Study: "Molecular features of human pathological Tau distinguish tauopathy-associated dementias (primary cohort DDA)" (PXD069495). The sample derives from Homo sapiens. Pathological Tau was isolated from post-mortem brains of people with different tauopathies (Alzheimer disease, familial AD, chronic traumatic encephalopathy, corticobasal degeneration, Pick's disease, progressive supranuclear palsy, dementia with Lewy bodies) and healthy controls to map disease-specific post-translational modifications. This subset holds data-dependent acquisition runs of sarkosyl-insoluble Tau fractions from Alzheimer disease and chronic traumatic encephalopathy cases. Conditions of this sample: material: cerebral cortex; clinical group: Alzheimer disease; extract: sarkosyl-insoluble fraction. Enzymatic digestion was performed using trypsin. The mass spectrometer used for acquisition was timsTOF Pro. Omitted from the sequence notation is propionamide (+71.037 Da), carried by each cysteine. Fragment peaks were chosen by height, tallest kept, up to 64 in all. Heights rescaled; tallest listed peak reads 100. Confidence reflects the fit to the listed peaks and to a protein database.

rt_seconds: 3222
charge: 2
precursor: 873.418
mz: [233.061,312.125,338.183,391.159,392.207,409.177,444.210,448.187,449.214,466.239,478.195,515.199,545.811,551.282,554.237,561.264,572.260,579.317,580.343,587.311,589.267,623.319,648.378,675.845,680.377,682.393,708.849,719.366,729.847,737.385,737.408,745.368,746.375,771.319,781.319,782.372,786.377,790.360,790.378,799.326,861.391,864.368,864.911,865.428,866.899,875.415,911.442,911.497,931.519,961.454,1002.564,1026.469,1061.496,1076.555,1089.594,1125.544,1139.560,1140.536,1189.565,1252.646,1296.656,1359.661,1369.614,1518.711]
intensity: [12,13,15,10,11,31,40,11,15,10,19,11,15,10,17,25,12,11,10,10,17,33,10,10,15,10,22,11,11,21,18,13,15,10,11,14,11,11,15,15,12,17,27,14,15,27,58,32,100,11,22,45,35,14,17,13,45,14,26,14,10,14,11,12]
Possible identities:
  VQDTYLDCGTLQYR | 99%
Formula: C75H116N20O26S; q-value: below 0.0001; Protein match: Plexin-C1 (PLXNC1, O60486); Taxon: Homo sapiens; Precursor neutral mass: 1744.821 Da; Order not shown by the fragments: V1-Q2, D3-T4, Y13-R14
Interpreted peaks: y2 (338.183), b4 (444.210), y3-NH3 (449.214), y3 (466.239), y9-H2O++ (561.264), y4 (579.317), b5-H2O (589.267), y5 (680.377), y6 (737.385), precursor-NH3++ (864.911), y7 (911.442), y8 (1026.469), y9 (1139.560), y12 (1518.711)